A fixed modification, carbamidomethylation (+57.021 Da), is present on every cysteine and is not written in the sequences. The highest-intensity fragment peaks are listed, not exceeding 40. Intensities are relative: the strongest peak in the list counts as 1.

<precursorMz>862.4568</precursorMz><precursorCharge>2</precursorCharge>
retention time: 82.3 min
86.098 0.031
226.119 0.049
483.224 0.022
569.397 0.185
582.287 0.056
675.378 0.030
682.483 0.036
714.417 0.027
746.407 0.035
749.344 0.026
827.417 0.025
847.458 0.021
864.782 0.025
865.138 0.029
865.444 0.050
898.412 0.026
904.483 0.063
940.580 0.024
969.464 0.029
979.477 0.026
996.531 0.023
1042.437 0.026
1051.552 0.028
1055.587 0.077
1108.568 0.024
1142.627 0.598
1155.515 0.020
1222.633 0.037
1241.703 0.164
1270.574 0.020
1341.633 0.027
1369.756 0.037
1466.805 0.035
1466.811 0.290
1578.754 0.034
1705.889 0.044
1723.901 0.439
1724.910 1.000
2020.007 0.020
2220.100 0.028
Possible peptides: {"ADAPQVSDEELPVLLK": "50%", "ADAPQVSDEELPVLIK": "50%"}
Precursor neutral mass: 1722.899 Da
Assignments (best match):
y5+	569.397
y6+	682.483
y8+	940.580
y9+	1055.587
y10+	1142.627
y11+	1241.703
y12+	1369.756
y13+	1466.811
b5+	483.224
b6+	582.287
b10+	1042.437
b11+	1155.515
p+	1723.901
int. PQ	226.119
immonium L/I	86.098

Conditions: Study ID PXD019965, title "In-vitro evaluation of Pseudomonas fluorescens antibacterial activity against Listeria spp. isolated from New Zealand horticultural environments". The sample was obtained from Pseudomonas fluorescens. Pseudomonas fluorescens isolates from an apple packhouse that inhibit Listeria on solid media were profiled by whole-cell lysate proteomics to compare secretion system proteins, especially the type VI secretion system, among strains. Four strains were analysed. Sample details: material: cells; medium: BHI broth; time: 24 h growth; extract: whole-cell lysate, tryptic digest. Digestion was done with trypsin. Source instrument: TripleTOF 6600.